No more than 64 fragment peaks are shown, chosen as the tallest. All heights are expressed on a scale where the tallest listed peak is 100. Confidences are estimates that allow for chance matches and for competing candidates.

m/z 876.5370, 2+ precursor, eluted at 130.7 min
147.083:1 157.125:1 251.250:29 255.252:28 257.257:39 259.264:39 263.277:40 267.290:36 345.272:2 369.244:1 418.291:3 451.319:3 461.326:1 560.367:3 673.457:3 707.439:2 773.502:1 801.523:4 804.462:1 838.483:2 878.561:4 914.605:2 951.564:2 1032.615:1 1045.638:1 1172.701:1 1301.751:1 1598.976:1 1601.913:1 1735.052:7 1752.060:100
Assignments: 418.291 [b1], 451.319 [y1], 560.367 [b3], 673.457 [b4], 707.439 [y3], 801.523 [b5], 838.483 [y4], 914.605 [b6], 951.564 [y5], 1045.638 [b7], 1301.751 [b9], 1752.060 [prec]
Suggested sequence: (tmtpro)-LAALQLMQQK(tmtpro)
Probability correct: 90%
Elemental formula: C66[13C]14H140N16[15N]4O20S | Error: -1.7 ppm | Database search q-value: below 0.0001 | Order taken from the database: none

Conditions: The biological material was derived from Cricetulus griseus. Recorded for this sample: run type: fraction series; strain: CHO-K1 GS; material: cells; extract: tryptic peptides, high pH reversed-phase fraction; fraction: fraction 4. Digestion protease: trypsin. The mass spectrometer used for acquisition was timsTOF Pro.